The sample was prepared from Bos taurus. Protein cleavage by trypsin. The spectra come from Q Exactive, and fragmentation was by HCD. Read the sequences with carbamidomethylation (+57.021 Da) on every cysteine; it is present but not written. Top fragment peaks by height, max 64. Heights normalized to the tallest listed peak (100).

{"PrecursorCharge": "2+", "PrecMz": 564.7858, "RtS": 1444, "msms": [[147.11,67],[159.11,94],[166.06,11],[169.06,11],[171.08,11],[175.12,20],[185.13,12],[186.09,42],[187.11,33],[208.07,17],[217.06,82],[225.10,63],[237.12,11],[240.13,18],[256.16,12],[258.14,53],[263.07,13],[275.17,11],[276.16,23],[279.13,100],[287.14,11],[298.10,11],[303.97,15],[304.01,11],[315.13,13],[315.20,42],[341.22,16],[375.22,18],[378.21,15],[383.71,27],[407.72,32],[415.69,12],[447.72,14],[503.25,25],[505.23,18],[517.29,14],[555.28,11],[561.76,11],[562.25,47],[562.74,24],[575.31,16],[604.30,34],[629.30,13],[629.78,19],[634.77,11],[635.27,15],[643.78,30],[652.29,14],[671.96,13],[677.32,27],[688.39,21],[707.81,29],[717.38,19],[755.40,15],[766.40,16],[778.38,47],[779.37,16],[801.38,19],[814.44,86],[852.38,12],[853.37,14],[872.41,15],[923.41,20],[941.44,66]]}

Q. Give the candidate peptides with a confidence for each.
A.
- ANEPLTSSPGR [0.99]

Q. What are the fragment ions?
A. b2-NH3 169.06; y1 175.12; b2 186.09; a3 287.14; b3-NH3 298.10; b3 315.13; y8²⁺ 407.72; y5 503.25; y6 604.30; y7 717.38; y8 814.44